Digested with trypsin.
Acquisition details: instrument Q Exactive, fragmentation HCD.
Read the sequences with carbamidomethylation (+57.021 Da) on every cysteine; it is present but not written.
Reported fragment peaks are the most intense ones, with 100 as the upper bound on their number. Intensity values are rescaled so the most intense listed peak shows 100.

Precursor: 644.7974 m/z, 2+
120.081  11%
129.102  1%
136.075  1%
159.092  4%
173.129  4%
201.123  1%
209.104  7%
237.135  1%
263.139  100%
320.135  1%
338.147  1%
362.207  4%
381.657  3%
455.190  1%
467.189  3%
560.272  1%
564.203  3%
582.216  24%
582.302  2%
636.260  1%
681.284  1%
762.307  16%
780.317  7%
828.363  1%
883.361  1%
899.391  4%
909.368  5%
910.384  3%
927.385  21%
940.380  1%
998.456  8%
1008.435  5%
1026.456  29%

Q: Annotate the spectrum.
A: 120.081 (imm(F)), 209.104 (b2), 263.139 (y2), 320.135 (b3-H2O), 338.147 (b3), 362.207 (y3), 381.657 (b7-H2O^2+), 455.190 (b8-H2O^2+), 467.189 (b4), 564.203 (b5-H2O), 582.216 (b5), 762.307 (b7-H2O), 780.317 (b7), 899.391 (a8), 909.368 (b8-H2O), 927.385 (b8), 998.456 (a9), 1008.435 (b9-H2O), 1026.456 (b9)

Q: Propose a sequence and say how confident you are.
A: {"HAEEDPTFVPF": "99%"}

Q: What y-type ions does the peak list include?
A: y2 and y3.

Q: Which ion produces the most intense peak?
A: Peak at m/z 263.139, assigned y2: the last 2 residues (PF), charge 1+.